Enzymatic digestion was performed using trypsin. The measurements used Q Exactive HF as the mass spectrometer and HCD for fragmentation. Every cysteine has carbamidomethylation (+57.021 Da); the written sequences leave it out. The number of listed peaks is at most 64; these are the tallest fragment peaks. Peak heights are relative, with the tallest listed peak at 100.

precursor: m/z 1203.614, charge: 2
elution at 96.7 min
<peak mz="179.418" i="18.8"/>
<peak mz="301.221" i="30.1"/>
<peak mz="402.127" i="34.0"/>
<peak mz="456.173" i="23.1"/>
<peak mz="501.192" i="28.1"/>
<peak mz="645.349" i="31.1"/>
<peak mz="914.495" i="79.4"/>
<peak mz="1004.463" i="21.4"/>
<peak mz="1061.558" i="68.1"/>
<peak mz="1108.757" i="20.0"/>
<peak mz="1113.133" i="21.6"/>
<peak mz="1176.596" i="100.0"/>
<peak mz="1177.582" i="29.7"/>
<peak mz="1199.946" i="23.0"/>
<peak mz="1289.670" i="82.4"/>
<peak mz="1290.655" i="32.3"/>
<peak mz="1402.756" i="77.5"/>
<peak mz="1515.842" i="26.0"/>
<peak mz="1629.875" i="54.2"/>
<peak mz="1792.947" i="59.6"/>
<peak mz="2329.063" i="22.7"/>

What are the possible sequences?
DGNDVIYNLLLDFPTAALGGEAK (secure, 99%)

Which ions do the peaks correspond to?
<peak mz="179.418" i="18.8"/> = ?
<peak mz="301.221" i="30.1"/> = ?
<peak mz="402.127" i="34.0"/> = b4
<peak mz="456.173" i="23.1"/> = ?
<peak mz="501.192" i="28.1"/> = b5
<peak mz="645.349" i="31.1"/> = y7
<peak mz="914.495" i="79.4"/> = y10
<peak mz="1004.463" i="21.4"/> = b9
<peak mz="1061.558" i="68.1"/> = y11
<peak mz="1108.757" i="20.0"/> = ?
<peak mz="1113.133" i="21.6"/> = ?
<peak mz="1176.596" i="100.0"/> = y12
<peak mz="1177.582" i="29.7"/> = ?
<peak mz="1199.946" i="23.0"/> = ?
<peak mz="1289.670" i="82.4"/> = y13
<peak mz="1290.655" i="32.3"/> = ?
<peak mz="1402.756" i="77.5"/> = y14
<peak mz="1515.842" i="26.0"/> = y15
<peak mz="1629.875" i="54.2"/> = y16
<peak mz="1792.947" i="59.6"/> = y17
<peak mz="2329.063" i="22.7"/> = ?

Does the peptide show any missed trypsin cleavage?
No.